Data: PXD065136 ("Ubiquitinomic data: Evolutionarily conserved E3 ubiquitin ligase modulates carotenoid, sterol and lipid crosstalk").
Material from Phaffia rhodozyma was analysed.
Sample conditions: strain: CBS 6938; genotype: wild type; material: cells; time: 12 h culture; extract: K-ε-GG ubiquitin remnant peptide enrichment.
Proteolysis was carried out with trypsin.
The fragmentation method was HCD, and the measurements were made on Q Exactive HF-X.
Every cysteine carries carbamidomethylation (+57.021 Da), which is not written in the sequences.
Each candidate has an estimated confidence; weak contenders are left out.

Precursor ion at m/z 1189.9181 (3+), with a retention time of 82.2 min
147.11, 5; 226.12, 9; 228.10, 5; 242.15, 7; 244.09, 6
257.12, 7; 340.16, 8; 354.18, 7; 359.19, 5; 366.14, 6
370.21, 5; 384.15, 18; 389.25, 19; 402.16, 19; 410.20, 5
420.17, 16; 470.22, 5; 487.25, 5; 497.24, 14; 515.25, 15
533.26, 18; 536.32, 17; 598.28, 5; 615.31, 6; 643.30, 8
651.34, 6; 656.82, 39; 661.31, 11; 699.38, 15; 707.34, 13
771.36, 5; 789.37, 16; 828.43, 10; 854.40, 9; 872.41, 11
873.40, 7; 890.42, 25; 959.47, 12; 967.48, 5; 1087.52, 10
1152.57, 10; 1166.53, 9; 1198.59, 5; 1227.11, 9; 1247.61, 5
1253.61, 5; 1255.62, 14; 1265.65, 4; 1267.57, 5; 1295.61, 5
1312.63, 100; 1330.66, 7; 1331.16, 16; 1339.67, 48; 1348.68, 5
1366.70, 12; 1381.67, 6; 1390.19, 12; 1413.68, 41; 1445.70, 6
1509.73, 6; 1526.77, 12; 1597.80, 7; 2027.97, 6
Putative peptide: SSSSALQQTPAGPSAGLTNTNALTPQQMEYFK[GG]K
Match confidence: confident, 99%
Other possibilities: none found
Modifications: a diglycine remnant of ubiquitin on K32 | Matched intensity: 80% | Bonds covered: 19 of 32 | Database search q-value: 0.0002 | Protein: DNA damage-inducible protein 1 (A0A0F7SZ11)
Explained peaks:
mz,ion
147.11,y1
389.25,y2
536.32,y3
699.38,y4
828.43,y5
959.47,y6
1087.52,y7
1312.63,y9
656.82,y9++
1413.68,y10
707.34,y10++
1526.77,y11
1597.80,y12
2027.97,y16
1227.11,y21++
1255.62,y22++
1339.67,y24++
1390.19,y25++
420.17,b5
533.26,b6
661.31,b7
789.37,b8
890.42,b9
1295.61,y9-NH3
1509.73,y11-NH3
1330.66,y24-H2O++
1331.16,y24-NH3++
1381.67,y25-NH3++
1445.70,y26-NH3++
244.09,b3-H2O
402.16,b5-H2O
515.25,b6-H2O
643.30,b7-H2O
771.36,b8-H2O
872.41,b9-H2O
873.40,b9-NH3
226.12,internal PQ
242.15,internal LQ
257.12,internal QQ
354.18,internal PQQ
359.19,internal SSAL
370.21,internal LQQ
410.20,internal PAGPS